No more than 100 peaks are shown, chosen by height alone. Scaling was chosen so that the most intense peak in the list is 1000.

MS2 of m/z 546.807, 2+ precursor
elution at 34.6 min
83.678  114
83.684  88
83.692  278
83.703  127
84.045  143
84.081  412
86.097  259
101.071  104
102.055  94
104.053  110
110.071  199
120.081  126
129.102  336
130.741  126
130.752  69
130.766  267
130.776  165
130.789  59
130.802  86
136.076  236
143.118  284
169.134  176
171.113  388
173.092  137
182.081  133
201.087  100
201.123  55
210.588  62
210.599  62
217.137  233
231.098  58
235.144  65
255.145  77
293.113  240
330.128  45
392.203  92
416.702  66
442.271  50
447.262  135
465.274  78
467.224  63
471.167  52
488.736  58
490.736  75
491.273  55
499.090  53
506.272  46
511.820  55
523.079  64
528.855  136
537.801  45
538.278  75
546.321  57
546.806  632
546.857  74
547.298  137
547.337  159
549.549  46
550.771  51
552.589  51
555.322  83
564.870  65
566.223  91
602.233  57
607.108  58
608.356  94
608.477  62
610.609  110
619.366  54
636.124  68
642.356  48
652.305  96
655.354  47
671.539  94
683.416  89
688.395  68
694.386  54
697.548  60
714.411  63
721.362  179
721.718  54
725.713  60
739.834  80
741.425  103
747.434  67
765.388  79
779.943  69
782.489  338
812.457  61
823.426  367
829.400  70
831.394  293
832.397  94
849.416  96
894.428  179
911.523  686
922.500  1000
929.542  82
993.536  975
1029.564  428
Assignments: 84.05 imm. E-H2O, 84.08 imm. K-NH3, 102.06 imm. E, 136.08 imm. Y, 143.12 a2, 171.11 b2, 182.08 y1, 293.11 y2-H2O, 447.26 b8-H2O²⁺, 537.80 prec-H2O²⁺, 538.28 y4, 546.81 prec²⁺, 555.32 b5, 694.39 y5, 782.49 b7, 823.43 y6, 911.52 b8, 922.50 y7, 993.54 y8
Candidate: VAVERVKEY, near certain
PTMs: none
Molecular formula: C49H81N13O15
Theoretical neutral mass: 1091.5975 Da
Bonds covered: 7 of 8
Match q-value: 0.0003
Protein: ATP-binding cassette sub-family C member 3 (ABCC3, O15438)
Location: 1255-1263
Taxon: Homo sapiens
Observed mass: 1091.599 Da
Residues whose order the peaks leave open: V6-K7
Likely interfering peptide: AEELERQGY (2+, m/z 547.76): 201.09 b2, 330.13 b3, 652.31 y5, 765.39 y6, 894.43 y7

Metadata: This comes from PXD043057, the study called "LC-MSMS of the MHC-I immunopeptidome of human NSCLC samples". Material from Homo sapiens was analysed. Sample conditions: material: lung tumor tissue; clinical group: non-small cell lung carcinoma; extract: MHC class I immunoprecipitation (W6/32), eluted peptides. Take into account that no protease digestion was applied to these peptides. Mass spectrometer used: orbitrap.